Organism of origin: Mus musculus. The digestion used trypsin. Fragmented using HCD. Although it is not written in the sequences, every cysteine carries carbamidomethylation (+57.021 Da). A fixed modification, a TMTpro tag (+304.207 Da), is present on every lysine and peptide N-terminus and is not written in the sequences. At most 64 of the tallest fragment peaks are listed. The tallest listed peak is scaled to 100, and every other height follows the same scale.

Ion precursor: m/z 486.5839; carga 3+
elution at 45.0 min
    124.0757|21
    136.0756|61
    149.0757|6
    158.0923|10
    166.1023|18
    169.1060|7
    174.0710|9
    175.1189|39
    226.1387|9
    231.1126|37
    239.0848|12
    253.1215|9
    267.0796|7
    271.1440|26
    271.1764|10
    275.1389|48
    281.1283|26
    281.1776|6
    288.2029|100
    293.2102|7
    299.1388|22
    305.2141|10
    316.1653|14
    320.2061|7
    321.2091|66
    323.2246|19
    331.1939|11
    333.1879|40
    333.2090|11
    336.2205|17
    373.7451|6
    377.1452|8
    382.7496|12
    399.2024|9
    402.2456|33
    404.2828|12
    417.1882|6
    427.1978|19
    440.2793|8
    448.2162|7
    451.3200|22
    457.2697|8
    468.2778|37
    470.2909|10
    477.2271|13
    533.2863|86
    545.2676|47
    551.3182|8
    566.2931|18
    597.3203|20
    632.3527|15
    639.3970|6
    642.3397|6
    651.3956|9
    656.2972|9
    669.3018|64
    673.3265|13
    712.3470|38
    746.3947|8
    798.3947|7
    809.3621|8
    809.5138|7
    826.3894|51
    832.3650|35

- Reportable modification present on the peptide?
  The answer is yes: deamidation on N3.

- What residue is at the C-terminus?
  It is arginine (R).

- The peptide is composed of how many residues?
  Residue count: 9.

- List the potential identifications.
  * YEN(+0.98)NVMNIR (0.99)

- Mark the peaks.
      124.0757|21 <none>
    136.0756|61 <imm. Y>
    149.0757|6 <none>
    158.0923|10 <y1-17>
    166.1023|18 <none>
    169.1060|7 <none>
    174.0710|9 <none>
    175.1189|39 <y1>
    226.1387|9 <none>
    231.1126|37 <none>
    239.0848|12 <none>
    253.1215|9 <none>
    267.0796|7 <none>
    271.1440|26 <none>
    271.1764|10 <y2-17>
    275.1389|48 <none>
    281.1283|26 <none>
    281.1776|6 <none>
    288.2029|100 <y2>
    293.2102|7 <none>
    299.1388|22 <none>
    305.2141|10 <tag ion>
    316.1653|14 <none>
    320.2061|7 <none>
    321.2091|66 <none>
    323.2246|19 <none>
    331.1939|11 <none>
    333.1879|40 <none>
    333.2090|11 <none>
    336.2205|17 <none>
    373.7451|6 <none>
    377.1452|8 <none>
    382.7496|12 <none>
    399.2024|9 <none>
    402.2456|33 <y3>
    404.2828|12 <none>
    417.1882|6 <none>
    427.1978|19 <none>
    440.2793|8 <a1>
    448.2162|7 <none>
    451.3200|22 <none>
    457.2697|8 <none>
    468.2778|37 <b1>
    470.2909|10 <none>
    477.2271|13 <none>
    533.2863|86 <y4>
    545.2676|47 <none>
    551.3182|8 <none>
    566.2931|18 <none>
    597.3203|20 <b2>
    632.3527|15 <y5>
    639.3970|6 <none>
    642.3397|6 <none>
    651.3956|9 <none>
    656.2972|9 <none>
    669.3018|64 <none>
    673.3265|13 <none>
    712.3470|38 <b3>
    746.3947|8 <y6>
    798.3947|7 <a4>
    809.3621|8 <b4-17>
    809.5138|7 <none>
    826.3894|51 <b4>
    832.3650|35 <none>

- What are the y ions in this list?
  y1, y2, y3, y4, y5 and y6.

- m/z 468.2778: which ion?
  At m/z 468.2778: b1, corresponding to the first residue (Y), charge 1+.

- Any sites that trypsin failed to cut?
  Count: 0.